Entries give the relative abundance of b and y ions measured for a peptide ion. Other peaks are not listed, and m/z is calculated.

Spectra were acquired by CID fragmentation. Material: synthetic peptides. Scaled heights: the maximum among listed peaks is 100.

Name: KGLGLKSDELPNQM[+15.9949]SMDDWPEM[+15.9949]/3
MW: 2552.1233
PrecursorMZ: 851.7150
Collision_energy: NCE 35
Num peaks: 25
392.149 23 y3
469.313 4 b5
521.301 10 b10^2
578.228 4 y4
597.408 1 b6
626.848 2 b12^2
684.440 2 b7
690.878 4 b13^2
693.255 1 y5
764.395 5 b14^2
799.467 2 b8
808.282 3 y6
873.432 3 b16^2
930.945 3 b17^2
939.322 1 y7
988.459 7 b18^2
1026.354 2 y8
1041.594 3 b10
1042.916 3 y17^2
1081.498 100 b19^2
1099.458 1 y18^2
1130.025 11 b20^2
1194.546 23 b21^2
1213.021 1 y21^2
1512.544 5 y12

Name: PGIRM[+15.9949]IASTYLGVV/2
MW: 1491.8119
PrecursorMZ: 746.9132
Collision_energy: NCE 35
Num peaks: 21
378.215 1 b7^2
387.260 2 y4
421.731 1 b8^2
424.267 2 b4
472.255 3 b9^2
550.324 3 y5
553.787 20 b10^2
571.302 4 b5
610.329 20 b11^2
613.334 1 y11^2
638.840 69 b12^2
651.371 2 y6
684.386 8 b6
688.374 100 b13^2
738.403 2 y7
755.423 12 b7
842.455 6 b8
943.503 7 b9
1106.566 12 b10
1219.650 5 b11
1276.672 5 b12

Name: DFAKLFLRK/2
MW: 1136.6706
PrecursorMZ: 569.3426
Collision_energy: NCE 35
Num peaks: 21
263.103 22 b2
282.187 5 y4^2
288.163 3 b5^2
303.214 5 y2
334.140 9 b3
338.729 4 y5^2
402.776 19 y6^2
416.298 11 y3
418.239 2 b7^2
438.295 26 y7^2
462.235 6 b4
496.290 41 b8^2
511.829 96 y8^2
563.366 36 y4
575.319 9 b5
676.450 100 y5
722.387 6 b6
804.545 25 y6
835.471 4 b7
875.583 14 y7
991.572 7 b8

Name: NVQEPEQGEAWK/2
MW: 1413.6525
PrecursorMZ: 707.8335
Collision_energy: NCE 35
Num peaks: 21
214.119 3 b2
333.192 5 y2
342.177 12 b3
404.229 8 y3
471.220 35 b4
472.727 9 y8^2
533.272 3 y4
590.293 10 y5
601.278 58 y10^2
650.812 4 y11^2
697.315 2 b6
718.352 4 y6
825.374 4 b7
847.394 2 y7
882.395 1 b8
944.447 100 y8
1011.438 6 b9
1073.490 34 y9
1082.475 6 b10
1201.548 22 y10
1268.554 8 b11

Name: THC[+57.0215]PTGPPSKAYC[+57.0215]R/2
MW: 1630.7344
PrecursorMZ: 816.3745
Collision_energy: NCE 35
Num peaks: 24
239.114 7 b2
335.150 3 y2
399.145 40 b3
498.213 4 y3
518.256 2 y9^2
569.250 14 y4
597.245 1 b5
617.306 10 y11^2
654.266 9 b6
697.345 88 y5
729.319 2 b13^2
751.319 2 b7
765.851 6 y13^2
784.377 5 y6
881.430 5 y7
935.404 1 b9
978.483 29 y8
1035.504 16 y9
1063.499 4 b10
1136.552 4 y10
1233.604 100 y11
1297.599 3 b12
1393.635 20 y12
1457.630 2 b13

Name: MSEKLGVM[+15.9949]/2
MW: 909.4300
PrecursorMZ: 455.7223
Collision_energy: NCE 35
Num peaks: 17
166.053 18 y1
219.080 26 b2
238.612 2 b4^2
265.122 6 y2
295.154 1 b5^2
322.143 8 y3
348.122 5 b3
373.199 5 b7^2
390.202 5 y7^2
435.227 15 y4
476.217 6 b4
563.322 21 y5
589.301 10 b5
646.323 5 b6
692.365 78 y6
745.391 28 b7
779.397 100 y7

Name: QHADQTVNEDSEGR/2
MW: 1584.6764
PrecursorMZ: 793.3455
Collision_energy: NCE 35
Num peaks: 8
448.215 60 y4
563.242 80 y5
806.328 100 y7
905.396 40 y8
1006.444 80 y9
1134.502 60 y10
1249.529 40 y11
1320.566 60 y12